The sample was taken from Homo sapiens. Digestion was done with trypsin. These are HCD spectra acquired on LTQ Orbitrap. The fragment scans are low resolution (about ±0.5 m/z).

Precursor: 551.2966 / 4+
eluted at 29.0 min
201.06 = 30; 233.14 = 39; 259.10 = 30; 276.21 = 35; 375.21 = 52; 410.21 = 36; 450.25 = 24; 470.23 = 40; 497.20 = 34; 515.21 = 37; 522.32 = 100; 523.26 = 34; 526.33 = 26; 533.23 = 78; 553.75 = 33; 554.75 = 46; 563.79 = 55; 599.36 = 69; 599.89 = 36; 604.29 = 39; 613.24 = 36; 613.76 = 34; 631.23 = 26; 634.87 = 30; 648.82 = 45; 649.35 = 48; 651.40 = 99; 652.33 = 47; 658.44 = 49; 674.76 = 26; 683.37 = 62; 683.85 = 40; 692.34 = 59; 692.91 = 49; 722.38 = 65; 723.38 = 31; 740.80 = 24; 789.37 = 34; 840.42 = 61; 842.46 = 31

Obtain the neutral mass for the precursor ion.
Multiplying (m/z − 1.00728) by 4 gives a neutral mass of 2201.157 Da.

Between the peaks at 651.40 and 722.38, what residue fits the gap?
The residue mass of alanine (A) is 71.04, which matches the gap of 70.98.

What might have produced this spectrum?
KLDLHRDFTVASPAEFVTR
ID confidence: near certain

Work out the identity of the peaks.
276.21 [y2+]; 375.21 [y3+]; 522.32 [y4+]; 651.40 [y5+]; 722.38 [y6+]; 470.23 [b4+]; 563.79 [b9++]; 613.24 [b10++]; 649.35 [b11++]; 740.80 [b13++]; 259.10 [y2-NH3+]; 692.34 [b12++ or y18+++]; 523.26 [y4+ iso1]; 652.33 [y5+ iso1]; 723.38 [y6+ iso1]

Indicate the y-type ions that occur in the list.
y2, y3, y4, y5 and y6.

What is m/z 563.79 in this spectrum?
That peak, m/z 563.79, is b9++: the first 9 residues (KLDLHRDFT), charge 2+.

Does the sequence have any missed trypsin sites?
Yes: after K1 and R6 (2 in all).